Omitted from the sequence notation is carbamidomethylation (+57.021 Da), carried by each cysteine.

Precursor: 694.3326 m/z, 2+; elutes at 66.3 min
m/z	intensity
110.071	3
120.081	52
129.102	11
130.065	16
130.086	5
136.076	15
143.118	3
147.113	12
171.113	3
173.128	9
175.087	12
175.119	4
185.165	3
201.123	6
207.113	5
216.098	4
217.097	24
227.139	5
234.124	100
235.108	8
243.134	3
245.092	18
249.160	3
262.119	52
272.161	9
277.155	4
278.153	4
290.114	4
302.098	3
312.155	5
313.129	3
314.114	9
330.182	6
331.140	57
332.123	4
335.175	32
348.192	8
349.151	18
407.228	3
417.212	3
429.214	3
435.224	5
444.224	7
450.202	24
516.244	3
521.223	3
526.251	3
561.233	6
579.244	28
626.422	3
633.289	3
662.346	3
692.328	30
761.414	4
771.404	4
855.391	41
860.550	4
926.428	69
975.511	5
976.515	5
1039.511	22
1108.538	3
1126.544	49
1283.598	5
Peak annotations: 120.08 imm. F; 129.10 y1-H2O+; 130.09 y1-NH3+; 136.08 imm. Y; 147.11 y1+; 173.13 internal SI-CO; 201.12 internal SI; 207.11 internal FS-CO; 217.10 internal FS-H2O; 234.12 a2+; 235.11 internal FS; 243.13 internal LE; 245.09 b2-NH3+; 249.16 internal YL-CO; 262.12 b2+; 272.16 internal SIA; 277.16 internal YL; 278.15 y2+; 302.10 internal EDG; 330.18 internal FSI-H2O; 331.14 b3-H2O+; 332.12 b3-NH3+; 335.18 y3+; 348.19 internal FSI; 349.15 b3+; 435.22 internal SIAY; 444.22 b4-H2O+; 450.20 y4+; 516.24 b5-NH3+; 521.22 internal YLED; 561.23 y5-H2O+; 579.24 y5+; 692.33 y6+; 855.39 y7+; 926.43 y8+; 1039.51 y9+; 1108.54 y10-H2O+; 1126.54 y10+
Potential peptides:
1. NFSIAYLEDGMK - 0.99
Calculated monoisotopic mass: 1386.6490 Da
Error: +1.2 ppm
Organism: Dehalobacter restrictus

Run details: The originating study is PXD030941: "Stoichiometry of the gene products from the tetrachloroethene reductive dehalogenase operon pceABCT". This sample is of Dehalobacter restrictus origin. Protease: trypsin. Fragmentation: HCD; instrument: Orbitrap Exploris 480.